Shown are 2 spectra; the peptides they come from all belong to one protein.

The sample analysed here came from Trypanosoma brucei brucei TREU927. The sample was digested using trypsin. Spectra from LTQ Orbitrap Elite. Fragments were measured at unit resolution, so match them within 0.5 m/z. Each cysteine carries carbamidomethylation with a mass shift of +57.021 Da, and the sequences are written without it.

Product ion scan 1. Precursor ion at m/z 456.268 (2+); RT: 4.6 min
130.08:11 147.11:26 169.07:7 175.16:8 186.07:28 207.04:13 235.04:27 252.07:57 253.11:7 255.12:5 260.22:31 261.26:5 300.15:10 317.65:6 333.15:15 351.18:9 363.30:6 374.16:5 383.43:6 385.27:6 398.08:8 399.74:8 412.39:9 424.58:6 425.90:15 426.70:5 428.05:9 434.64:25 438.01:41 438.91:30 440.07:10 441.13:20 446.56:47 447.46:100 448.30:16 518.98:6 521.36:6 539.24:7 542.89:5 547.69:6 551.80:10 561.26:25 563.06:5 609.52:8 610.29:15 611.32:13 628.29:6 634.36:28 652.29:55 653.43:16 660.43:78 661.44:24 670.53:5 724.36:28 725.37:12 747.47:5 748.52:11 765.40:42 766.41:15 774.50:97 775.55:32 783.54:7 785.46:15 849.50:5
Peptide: HNVSTIIK
Conf.: confident
Fragment annotation: y1 147.11 | y2 260.22 | y5 561.26 | y6 660.43 | y7 774.50 | b2 252.07 | b3 351.18 | b5 539.24 | b6 652.29 | b7 765.40 | y1-NH3 130.08 | b2-NH3 235.04 | b3-H2O 333.15 | b5-H2O 521.36 | b6-H2O 634.36 | b7-H2O 747.47 | parent-H2O^2 447.46 | b6 M+1 653.43 | y6 M+1 661.44 | b7 M+1 766.41 | y7 M+1 775.55

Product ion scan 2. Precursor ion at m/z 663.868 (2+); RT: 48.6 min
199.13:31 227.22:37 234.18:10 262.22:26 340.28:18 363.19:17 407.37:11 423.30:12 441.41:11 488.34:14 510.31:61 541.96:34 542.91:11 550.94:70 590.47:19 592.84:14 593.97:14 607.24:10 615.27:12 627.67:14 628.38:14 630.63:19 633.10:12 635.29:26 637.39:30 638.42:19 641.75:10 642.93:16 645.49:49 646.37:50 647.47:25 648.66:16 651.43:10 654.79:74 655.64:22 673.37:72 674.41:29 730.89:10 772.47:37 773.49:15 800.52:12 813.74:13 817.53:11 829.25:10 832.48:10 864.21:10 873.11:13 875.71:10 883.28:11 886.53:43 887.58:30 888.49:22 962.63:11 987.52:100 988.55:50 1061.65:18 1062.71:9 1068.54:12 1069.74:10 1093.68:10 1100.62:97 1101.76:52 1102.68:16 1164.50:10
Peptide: LLITNVYFESK
Conf.: confident
Fragment annotation: y2 234.18 | y3 363.19 | y4 510.31 | y5 673.37 | y6 772.47 | y7 886.53 | y8 987.52 | y9 1100.62 | y9^2 550.94 | b2 227.22 | b3 340.28 | b4 441.41 | b7 817.53 | b9 1093.68 | b4-H2O 423.30 | b6-NH3 637.39 | b7-NH3 800.52 | a2 199.13 | parent-H2O^2 654.79 | y5 M+1 674.41 | y6 M+1 773.49 | y7 M+1 887.58 | y8 M+1 988.55 | y9 M+1 1101.76

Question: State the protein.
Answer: RNA-editing ligase 1, mitochondrial (REL1, P86927).

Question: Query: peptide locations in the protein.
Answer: HNVSTIIK (300-307), LLITNVYFESK (425-435).

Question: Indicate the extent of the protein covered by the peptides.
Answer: Of the 469 residues in the protein, the peptides cover 19, or 4%.